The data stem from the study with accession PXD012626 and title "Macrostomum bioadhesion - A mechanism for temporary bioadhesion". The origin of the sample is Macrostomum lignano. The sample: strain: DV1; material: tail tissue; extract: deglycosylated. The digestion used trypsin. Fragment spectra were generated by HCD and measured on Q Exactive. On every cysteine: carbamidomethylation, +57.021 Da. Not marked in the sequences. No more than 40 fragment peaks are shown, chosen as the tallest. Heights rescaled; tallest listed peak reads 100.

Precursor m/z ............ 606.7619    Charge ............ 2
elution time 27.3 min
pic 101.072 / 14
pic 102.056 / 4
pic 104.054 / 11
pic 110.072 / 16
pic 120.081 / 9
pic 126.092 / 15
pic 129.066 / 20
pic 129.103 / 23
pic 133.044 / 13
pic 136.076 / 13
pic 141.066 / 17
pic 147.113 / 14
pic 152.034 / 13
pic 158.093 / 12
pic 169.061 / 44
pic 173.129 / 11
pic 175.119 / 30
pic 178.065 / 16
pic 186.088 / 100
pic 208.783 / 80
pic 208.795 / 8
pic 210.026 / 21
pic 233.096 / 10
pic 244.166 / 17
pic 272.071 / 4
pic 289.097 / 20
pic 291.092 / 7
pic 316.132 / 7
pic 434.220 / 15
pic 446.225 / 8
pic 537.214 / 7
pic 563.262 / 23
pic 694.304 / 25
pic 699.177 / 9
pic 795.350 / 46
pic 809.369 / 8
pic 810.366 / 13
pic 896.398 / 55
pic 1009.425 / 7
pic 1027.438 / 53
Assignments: y1 (175.119) | y3 (434.220) | y4 (563.262) | y5 (694.304) | y6 (795.350) | y7 (896.398) | y8 (1027.438) | b2 (186.088) | y8-H2O (1009.425) | b2-NH3 (169.061) | a2 (158.093) | int. MT (233.096) | imm(Q) (101.072) | imm(E) (102.056) | imm(M) (104.054) | imm(C(cam)) (133.044)
Assignment: GQMTTMECVR (0.99)
Calculated mass: 1211.5097 Da; Precursor mass error: -0.4 ppm; Matched intensity: 55%; Cleavages seen: 7 of 9; Neutral mass: 1211.509 Da; Residues the ladder does not order: G1-Q2, C8-V9